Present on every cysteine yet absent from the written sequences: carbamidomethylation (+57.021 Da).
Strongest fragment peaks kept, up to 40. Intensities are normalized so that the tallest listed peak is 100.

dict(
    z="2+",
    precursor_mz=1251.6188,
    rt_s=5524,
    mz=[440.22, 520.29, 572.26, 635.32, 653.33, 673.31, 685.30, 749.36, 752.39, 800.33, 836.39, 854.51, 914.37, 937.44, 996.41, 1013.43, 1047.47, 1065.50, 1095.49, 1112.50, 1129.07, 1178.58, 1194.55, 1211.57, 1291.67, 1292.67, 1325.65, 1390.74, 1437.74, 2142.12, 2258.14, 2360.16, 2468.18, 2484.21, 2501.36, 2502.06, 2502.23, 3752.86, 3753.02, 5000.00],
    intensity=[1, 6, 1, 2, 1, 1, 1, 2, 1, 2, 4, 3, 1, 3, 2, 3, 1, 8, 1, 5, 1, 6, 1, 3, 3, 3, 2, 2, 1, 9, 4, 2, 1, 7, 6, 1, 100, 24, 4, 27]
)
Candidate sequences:
- NMDPLNDNVVVLLQTSNDPFTR, probability 99%
Elemental formula: C107H172N30O37S | Theoretical neutral mass: 2501.2220 Da | Mass error: +0.4 ppm | Intensity explained: 67% | Backbone bonds with an ion: 15 of 21 | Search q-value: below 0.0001
Peak labels: y4 (520.29); y5 (635.32); y6 (749.36); y7 (836.39); y8 (937.44); y9 (1065.50); y10 (1178.58); y11 (1291.67); y12 (1390.74); y19 (2142.12); y20 2+ (1129.07); b6 (685.30); b7 (800.33); b8 (914.37); b9 (1013.43); b10 (1112.50); b11 (1211.57); b13 (1437.74); b9-NH3 (996.41); b10-NH3 (1095.49); b11-NH3 (1194.55); precursor (2502.23); internal DPLN (440.22); internal PLNDNV (653.33); y11 isotope (1292.67)

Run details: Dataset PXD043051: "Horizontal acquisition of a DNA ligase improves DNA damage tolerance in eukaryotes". The sample originates from Adineta vaga. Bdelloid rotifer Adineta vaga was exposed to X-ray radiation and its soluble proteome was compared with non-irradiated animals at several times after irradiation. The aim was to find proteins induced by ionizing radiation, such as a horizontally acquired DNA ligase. Sample details: material: whole animal soluble protein extract. Protease used: trypsin. The experiment used timsTOF Pro as its mass spectrometer.